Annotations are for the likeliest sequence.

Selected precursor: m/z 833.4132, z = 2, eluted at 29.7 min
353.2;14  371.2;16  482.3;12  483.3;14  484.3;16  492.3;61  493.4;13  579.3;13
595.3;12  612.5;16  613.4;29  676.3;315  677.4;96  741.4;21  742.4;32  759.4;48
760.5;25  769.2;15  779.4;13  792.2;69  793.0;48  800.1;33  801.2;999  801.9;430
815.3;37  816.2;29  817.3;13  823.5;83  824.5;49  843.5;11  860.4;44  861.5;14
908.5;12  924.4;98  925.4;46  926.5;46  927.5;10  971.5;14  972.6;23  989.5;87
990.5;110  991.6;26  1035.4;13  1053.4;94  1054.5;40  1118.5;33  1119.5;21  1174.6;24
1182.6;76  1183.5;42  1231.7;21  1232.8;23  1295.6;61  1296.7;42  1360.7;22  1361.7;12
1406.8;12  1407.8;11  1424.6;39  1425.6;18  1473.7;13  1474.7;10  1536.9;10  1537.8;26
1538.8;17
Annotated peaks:
- 492.3: y4
- 493.4: y4 13C
- 579.3: y5
- 613.4: b5
- 676.3: y6
- 677.4: y6 13C
- 742.4: b6
- 823.5: y7
- 924.4: y8
- 925.4: y8 13C
- 972.6: b8-H2O
- 990.5: b8
- 991.6: b8 13C
- 1053.4: y9
- 1054.5: y9 13C
- 1174.6: b10
- 1182.6: y10
- 1183.5: y10 13C
- 1295.6: y11
- 1296.7: y11 13C
- 1424.6: y12
- 1425.6: y12 13C
- 1473.7: b13-H2O
- 1537.8: y13
- 1538.8: y13 13C
Match: KLQ[Deamidated]LEETM[Oxidation]PSPYGR (98%)
Calculated monoisotopic mass: 1664.8080 Da; Explained intensity: 38%; Backbone bonds with an ion: 10 of 13; Source protein: DNA topoisomerase 2-beta (TOP2B, Q02880); Protein positions: 1227-1240; Organism: Homo sapiens

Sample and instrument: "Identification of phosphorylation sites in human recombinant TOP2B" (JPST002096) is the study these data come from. The sample was taken from Homo sapiens. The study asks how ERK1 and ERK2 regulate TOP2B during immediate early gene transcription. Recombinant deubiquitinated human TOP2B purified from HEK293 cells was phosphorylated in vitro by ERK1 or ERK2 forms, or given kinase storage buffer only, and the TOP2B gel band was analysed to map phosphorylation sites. Sample conditions: strain: HEK293 (protein source); material: recombinant deubiquitinated TOP2B protein, gel band; treatment: none (ERK storage buffer); method: nano C18 LC-MS/MS, LTQ-Orbitrap Velos Pro, CID top-10. The proteins were cleaved with trypsin. Ion dissociation was performed by CID. Fragment masses are of low resolution, good to about 0.5 m/z.